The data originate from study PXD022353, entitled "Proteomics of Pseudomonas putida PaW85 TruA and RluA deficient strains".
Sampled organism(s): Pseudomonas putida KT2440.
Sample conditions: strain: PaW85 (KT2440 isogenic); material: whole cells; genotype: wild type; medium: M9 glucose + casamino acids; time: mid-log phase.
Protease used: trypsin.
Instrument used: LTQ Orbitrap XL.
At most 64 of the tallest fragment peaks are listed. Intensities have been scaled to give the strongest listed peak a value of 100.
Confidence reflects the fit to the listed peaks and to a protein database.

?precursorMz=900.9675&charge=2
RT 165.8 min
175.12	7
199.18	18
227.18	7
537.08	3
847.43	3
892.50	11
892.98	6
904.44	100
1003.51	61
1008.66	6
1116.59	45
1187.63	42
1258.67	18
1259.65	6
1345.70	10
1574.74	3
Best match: LLNDSAALVGEEAETLR
Match confidence: almost certain
Chemical formula: C76H129N21O29
Monoisotopic mass: 1799.9265 Da
Precursor error: -3.4 ppm
Bonds covered: 8 of 16
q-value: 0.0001
Organism: Pseudomonas putida
Measured neutral mass: 1799.920 Da
What each peak is:
| m/z | ion |
|---|---|
| 175.12 | y1 |
| 199.18 | a2 |
| 227.18 | b2 |
| 904.44 | y8 |
| 1003.51 | y9 |
| 1116.59 | y10 |
| 1187.63 | y11 |
| 1258.67 | y12 |
| 1345.70 | y13 |